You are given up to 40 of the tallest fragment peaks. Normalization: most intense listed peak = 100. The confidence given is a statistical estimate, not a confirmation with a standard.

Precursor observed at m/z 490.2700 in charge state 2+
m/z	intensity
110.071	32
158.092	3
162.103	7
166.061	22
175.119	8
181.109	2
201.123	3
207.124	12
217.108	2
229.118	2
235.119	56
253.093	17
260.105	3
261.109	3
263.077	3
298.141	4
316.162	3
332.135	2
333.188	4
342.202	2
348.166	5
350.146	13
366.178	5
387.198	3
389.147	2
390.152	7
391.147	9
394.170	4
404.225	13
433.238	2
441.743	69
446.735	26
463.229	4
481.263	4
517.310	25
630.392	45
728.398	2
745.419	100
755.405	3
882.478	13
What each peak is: y1 175.119, y3 333.188, y4 404.225, y5 517.310, y6 630.392, y7 745.419, y8 882.478, y8 2+ 441.743, b2 235.119, b3 350.146, b4 463.229, y1-NH3 158.092, y3-NH3 316.162, y4-NH3 387.198, y7-NH3 728.398, b2-H2O 217.108, b3-H2O 332.135, a2 207.124, precursor-H2O 2+ 481.263, internal-DI-CO 201.123, internal-DI 229.118, internal-HD 253.093, internal-DIL 342.202, internal-HDI 366.178, Imm-H 110.071
Putative IDs:
1. PHDILAGTR | 0.99
PTMs: none | Formula: C42H70N14O13 | Explained intensity: 82% | From protein: Putative RNA-binding protein Luc7-like 1 (LUC7L, Q9NQ29) | Protein's organism: Homo sapiens | Neutral mass: 978.525 Da

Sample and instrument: This one is from Homo sapiens. Fragmentation type: HCD.